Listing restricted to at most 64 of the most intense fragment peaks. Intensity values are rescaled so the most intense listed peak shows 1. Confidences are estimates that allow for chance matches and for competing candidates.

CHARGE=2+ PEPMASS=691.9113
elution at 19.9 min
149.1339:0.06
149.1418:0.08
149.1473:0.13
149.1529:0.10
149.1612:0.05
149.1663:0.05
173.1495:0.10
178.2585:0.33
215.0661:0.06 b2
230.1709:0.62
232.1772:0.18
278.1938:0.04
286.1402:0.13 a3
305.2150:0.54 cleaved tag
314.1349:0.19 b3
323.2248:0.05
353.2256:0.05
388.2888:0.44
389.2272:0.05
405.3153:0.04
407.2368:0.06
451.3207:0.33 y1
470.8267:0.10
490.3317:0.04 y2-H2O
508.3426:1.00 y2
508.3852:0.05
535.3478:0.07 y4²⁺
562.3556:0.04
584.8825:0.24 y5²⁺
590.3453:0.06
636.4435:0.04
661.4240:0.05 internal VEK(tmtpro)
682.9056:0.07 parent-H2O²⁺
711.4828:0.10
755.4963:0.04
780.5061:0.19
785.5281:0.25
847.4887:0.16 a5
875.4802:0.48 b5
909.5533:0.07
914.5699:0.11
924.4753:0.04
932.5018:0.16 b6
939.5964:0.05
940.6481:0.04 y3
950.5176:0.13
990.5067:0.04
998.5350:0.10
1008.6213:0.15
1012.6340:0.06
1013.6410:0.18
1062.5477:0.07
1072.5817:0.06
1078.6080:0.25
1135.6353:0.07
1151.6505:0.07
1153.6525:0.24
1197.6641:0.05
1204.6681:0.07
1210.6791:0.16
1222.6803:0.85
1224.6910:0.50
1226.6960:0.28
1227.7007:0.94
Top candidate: (ac)-GDVEK(tmtpro)GK(tmtpro) - 0.99
PTMs: acetylation on the N-terminus, a TMTpro tag on K5 and a TMTpro tag on K7 | Mass error: +1.3 ppm | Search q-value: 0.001 | Measured neutral mass: 1381.808 Da

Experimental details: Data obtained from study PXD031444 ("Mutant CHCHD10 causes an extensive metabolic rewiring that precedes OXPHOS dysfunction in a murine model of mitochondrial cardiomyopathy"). The biological source of the sample is Mus musculus. Experimental condition: material: heart. The protein sample was treated with trypsin for digestion. Instrument used: Orbitrap Fusion Lumos. Fragmentation used: HCD.